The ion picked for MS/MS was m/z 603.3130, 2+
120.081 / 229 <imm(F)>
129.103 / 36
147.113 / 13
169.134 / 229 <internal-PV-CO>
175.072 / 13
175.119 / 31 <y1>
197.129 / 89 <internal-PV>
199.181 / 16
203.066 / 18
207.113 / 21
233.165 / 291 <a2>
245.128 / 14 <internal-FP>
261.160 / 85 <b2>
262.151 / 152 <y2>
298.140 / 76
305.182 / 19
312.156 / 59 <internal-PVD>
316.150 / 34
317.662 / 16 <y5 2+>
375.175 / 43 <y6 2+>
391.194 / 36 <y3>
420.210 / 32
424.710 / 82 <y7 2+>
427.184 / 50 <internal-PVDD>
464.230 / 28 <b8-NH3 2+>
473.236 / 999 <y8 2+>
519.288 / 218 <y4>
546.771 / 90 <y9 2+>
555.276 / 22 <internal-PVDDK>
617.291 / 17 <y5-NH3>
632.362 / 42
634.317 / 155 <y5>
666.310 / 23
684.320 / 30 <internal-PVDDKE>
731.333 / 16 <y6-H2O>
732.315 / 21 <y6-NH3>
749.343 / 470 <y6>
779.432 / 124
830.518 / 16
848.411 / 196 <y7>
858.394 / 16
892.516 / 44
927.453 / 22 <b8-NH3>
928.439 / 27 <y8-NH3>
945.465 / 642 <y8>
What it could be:
- LFPVDDKESR, very strong, 99%
Modifications: none
Elemental formula: C53H84N14O18
Protein: Chromodomain-helicase-DNA-binding protein 1-like (CHD1L, Q86WJ1)
Protein positions: 782-791
Organism: Homo sapiens
Order not fixed by the main ion series: none

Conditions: organism=Homo sapiens. Ion dissociation was performed by HCD.